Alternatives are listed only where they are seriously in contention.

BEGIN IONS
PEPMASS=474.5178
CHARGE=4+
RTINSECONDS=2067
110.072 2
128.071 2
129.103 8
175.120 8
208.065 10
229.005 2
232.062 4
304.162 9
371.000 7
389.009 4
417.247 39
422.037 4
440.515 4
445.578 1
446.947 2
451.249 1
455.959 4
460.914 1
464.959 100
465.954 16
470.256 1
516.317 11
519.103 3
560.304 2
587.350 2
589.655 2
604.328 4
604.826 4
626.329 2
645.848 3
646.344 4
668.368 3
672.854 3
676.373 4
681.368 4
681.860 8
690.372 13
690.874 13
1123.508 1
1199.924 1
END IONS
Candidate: KKTSDKFRETSAVLER
P(correct): 0.99
PTMs: none
Chemical formula: C81H139N25O27
Precursor error: +7.8 ppm
Intensity explained: 42%
From protein: Phosphatase and actin regulator 2 (PHACTR2, O75167)
Precursor neutral mass: 1894.042 Da
Assignments:
175.120  y1 +R
304.162  y2 +E
417.247  y3 +L
516.317  y4 +V
587.350  y5 +A
604.328  y10²⁺
589.655  y15³⁺
129.103  b2²⁺ +KK
560.304  b5 +TSD
690.372  b12²⁺
645.848  b11-H2O²⁺
646.344  b11-NH3²⁺
681.368  b12-H2O²⁺
681.860  b12-NH3²⁺
470.256  prec-NH3⁴⁺
604.826  y10²⁺ M+1
690.874  b12²⁺ M+1

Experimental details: Taxon: Homo sapiens. The digesting enzyme was trypsin. Method used for fragmentation: HCD.